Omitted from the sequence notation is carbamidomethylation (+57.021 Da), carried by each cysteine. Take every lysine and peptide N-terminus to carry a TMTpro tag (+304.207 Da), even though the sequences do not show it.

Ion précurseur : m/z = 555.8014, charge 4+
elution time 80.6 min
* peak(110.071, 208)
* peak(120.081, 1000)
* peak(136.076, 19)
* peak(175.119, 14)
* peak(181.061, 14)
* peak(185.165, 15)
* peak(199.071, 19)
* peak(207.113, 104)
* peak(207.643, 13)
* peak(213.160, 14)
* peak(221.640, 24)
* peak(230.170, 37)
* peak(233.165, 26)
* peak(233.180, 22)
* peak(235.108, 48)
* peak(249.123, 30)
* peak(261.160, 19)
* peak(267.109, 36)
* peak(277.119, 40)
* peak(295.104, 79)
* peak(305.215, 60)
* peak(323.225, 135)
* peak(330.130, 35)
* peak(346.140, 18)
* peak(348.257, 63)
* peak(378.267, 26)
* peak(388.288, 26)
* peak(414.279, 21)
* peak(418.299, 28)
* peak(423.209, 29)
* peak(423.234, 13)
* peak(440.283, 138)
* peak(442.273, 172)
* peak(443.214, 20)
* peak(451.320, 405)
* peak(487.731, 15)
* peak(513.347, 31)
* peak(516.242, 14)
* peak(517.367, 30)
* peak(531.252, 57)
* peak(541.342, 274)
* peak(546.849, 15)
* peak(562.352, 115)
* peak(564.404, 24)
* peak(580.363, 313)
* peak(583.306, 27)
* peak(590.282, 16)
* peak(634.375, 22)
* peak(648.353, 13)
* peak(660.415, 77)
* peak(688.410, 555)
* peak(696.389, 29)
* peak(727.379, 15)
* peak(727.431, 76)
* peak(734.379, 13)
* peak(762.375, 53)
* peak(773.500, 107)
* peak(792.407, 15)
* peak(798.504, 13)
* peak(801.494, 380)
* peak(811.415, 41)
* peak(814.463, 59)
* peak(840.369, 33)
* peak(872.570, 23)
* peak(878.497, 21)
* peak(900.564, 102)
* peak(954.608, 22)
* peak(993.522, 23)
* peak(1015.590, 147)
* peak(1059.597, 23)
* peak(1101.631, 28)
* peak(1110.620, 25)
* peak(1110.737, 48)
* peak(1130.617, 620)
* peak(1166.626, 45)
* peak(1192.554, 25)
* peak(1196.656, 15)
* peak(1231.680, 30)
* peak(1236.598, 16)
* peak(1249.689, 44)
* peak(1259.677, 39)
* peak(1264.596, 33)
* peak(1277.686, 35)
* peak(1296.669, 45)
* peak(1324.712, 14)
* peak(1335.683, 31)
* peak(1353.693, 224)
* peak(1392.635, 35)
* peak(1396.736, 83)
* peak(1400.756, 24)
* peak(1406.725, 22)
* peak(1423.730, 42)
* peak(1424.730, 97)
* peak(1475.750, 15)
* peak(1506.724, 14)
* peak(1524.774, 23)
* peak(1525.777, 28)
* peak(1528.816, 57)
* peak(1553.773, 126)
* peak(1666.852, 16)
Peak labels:
110.071  H immonium
120.081  F immonium
185.165  internal IV-CO
207.113  internal SF-CO
213.160  internal IV
221.640  b1^2
233.165  internal FI-CO
235.108  internal SF
249.123  internal FE-CO
261.160  internal FI
277.119  internal FE
305.215  intact tag
330.130  internal VDD
414.279  a1
442.273  b1
443.214  internal IVDD
451.320  y1
513.347  a2
541.342  b2
562.352  y2-H2O
580.363  y2
660.415  a3
688.410  b3
727.431  y3
773.500  a4
801.494  b4
814.463  y4
872.570  a5
900.564  b5
1015.590  b6
1130.617  b7
1249.689  a8
1259.677  b8-H2O
1277.686  b8
1406.725  b9
1475.750  b10-H2O
Peptide candidates:
* HVFIVDDFESFEK - very high
Mods: only the fixed ones
Calculated monoisotopic mass: 2219.1760 Da
Mass error: +0.2 ppm
Cleavages seen: 12 of 12
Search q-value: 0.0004
Source protein: Collagen type XII alpha 1 chain (Col12a1, A0A0G2KAJ7)
Location: 2480-2492
Measured neutral mass: 2219.176 Da
Residues whose order the peaks leave open: none

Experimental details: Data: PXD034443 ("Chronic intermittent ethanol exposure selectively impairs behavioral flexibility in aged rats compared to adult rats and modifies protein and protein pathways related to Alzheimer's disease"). organism=Rattus norvegicus. Sample conditions: material: hippocampus; time: aged (70 weeks old at start); tmt mix: ethanol gavage and water gavage rats; fraction: 1. The proteins underwent trypsin digestion. MS instrument: Q Exactive HF.